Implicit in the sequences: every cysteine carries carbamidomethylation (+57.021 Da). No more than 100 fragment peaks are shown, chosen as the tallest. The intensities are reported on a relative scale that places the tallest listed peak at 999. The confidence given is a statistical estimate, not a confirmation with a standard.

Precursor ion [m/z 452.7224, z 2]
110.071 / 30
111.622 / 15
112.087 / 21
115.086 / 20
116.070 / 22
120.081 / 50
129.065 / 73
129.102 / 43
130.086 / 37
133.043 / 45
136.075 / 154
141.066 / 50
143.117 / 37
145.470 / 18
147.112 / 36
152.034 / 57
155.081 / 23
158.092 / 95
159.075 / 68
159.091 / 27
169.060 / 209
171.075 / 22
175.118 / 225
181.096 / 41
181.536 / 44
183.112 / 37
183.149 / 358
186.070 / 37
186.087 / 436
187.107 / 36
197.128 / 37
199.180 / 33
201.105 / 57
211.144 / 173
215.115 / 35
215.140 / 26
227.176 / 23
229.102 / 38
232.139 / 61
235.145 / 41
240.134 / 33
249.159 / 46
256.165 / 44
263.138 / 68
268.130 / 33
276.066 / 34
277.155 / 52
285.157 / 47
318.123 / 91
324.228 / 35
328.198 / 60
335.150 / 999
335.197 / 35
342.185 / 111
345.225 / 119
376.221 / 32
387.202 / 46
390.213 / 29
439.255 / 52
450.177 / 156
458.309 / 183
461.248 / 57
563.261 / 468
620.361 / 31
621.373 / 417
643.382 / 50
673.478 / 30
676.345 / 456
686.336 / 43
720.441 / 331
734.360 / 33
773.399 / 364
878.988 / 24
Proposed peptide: MPLLDCR
Conf.: secure, 99%
Mods: only the fixed ones | Chemical formula: C37H65N11O11S2 | Precursor mass error: -0.4 ppm | Share of listed intensity explained: 52% | Bonds covered: 6 of 6 | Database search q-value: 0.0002 | From protein: Indoleamine 2,3-dioxygenase 2 (Ido2, Q8R0V5) | Organism: Mus musculus
Peak assignments:
- 175.118: y1
- 335.150: y2
- 450.177: y3
- 563.261: y4
- 676.345: y5
- 773.399: y6
- 387.202: y6^2
- 229.102: b2
- 342.185: b3
- 158.092: y1-17
- 318.123: y2-17
- 201.105: a2
- 183.149: internal PL-28
- 199.180: internal LL-28
- 211.144: internal PL
- 227.176: internal LL
- 276.066: internal DC
- 324.228: internal PLL
- 439.255: internal PLLD
- 112.087: Imm-R-17
- 133.043: Imm-C(cam)
Probable co-eluting peptide: GQVYILGR [z=2] - b2 186.087, y2 232.139, b3 285.157, y3 345.225, y4 458.309, y5 621.373, y6 720.441

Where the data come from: The biological source of the sample is Mus musculus. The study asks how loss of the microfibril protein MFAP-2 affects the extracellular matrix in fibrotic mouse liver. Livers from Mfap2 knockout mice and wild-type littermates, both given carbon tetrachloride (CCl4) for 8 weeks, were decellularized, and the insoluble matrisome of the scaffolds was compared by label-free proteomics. Sample details: material: liver extracellular matrix scaffold; genotype: wild type (Mfap2+/+ littermate); treatment: carbon tetrachloride (CCl4) injection; time: 8 weeks of CCl4; extract: decellularized insoluble matrix, in-solution digest. The peptides result from digestion with trypsin. Recorded with HCD fragmentation (instrument: LTQ Orbitrap Elite).